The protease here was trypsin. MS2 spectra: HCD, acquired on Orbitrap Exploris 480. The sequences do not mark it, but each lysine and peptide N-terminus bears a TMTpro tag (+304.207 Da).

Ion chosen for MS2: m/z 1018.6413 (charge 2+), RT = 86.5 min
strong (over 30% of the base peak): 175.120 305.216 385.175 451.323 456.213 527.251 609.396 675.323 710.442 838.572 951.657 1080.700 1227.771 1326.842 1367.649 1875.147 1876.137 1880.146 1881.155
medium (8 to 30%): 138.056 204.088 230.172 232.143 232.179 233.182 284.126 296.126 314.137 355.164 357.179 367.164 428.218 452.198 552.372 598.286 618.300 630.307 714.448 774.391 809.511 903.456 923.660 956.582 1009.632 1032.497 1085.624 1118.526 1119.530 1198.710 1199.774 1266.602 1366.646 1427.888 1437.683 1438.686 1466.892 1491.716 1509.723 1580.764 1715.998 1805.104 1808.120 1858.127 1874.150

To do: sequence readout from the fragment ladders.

The precursor at m/z 1018.6413, charge 2+, has a neutral mass of 2035.268 Da.

y series, C-terminal end first, starting from the mass of water plus a proton (19.018):
y1 451.323: +432.305 = K(+304.21)
y2 552.372: +101.049 = T
y3 609.396: +57.024 = G
y4 710.442: +101.046 = T
y5 809.511: +99.069 = V
y6 956.582: +147.071 = F
y7 1085.624: +129.042 = E
y8 1198.710: +113.086 = L/I
Subtract the last y ion from the whole peptide (MH+): 837.57 = a gap, perhaps K(+304.21) + T, after taking off the terminal +304.21

b ions read from the N-terminal end; the starting point is a proton (1.007):
b2 838.572: +837.565 = a gap, perhaps K(+304.21) + T, after taking off the terminal +304.21
b3 951.657: +113.085 = L/I
b4 1080.700: +129.043 = E
b5 1227.771: +147.071 = F
b6 1326.842: +99.071 = V
b7 1427.888: +101.046 = T
MH+ - H2O - last b ion: 590.38 = a stretch that the mass alone does not identify

Partial sequence: [gap 837.565]LEFVTGTK. Mass does not tell L from I, so L stands for either.

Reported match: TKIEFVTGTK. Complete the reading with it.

Gap 837.565 -> [TMTpro]-TK[TMTpro] (837.557)
The peptide's calculated mass is 2035.250 Da.

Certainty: secure, 99%
Peak labels: 305.22 (whole tag), 451.32 (y1), 552.37 (y2), 609.40 (y3), 710.44 (y4), 714.45 (b7^2), 809.51 (y5), 838.57 (b2), 923.66 (a3), 951.66 (b3), 956.58 (y6), 1009.63 (parent-H2O^2), 1080.70 (b4), 1085.62 (y7), 1198.71 (y8), 1199.77 (a5), 1227.77 (b5), 1326.84 (b6), 1427.89 (b7), 1466.89 (b8-H2O)